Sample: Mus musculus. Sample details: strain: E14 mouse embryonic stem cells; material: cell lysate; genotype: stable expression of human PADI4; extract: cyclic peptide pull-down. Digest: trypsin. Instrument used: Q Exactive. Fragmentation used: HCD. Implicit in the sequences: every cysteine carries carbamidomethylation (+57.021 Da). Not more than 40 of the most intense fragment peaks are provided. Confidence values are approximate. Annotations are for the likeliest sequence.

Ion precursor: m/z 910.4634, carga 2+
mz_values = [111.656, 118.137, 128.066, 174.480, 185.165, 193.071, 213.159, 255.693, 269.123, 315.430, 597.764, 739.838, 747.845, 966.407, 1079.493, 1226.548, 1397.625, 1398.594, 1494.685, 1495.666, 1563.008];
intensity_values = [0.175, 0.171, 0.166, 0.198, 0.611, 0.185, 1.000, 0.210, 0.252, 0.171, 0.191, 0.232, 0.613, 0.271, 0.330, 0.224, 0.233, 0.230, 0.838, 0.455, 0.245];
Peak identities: 185.165 -> a2, 213.159 -> b2, 269.123 -> internal PGN, 747.845 -> y12 2+, 966.407 -> y7, 1079.493 -> y8, 1226.548 -> y9, 1397.625 -> y11, 1494.685 -> y12
Call: IVLPGNFLYCTFYGR (90%)
Chemical formula: C87H126N20O21S
Calculated mass: 1818.9127 Da
Error: -0.3 ppm
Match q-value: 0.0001
Neutral mass: 1818.912 Da
Order not fixed by the main ion series: I1-V2, G5-N6, Y9-R15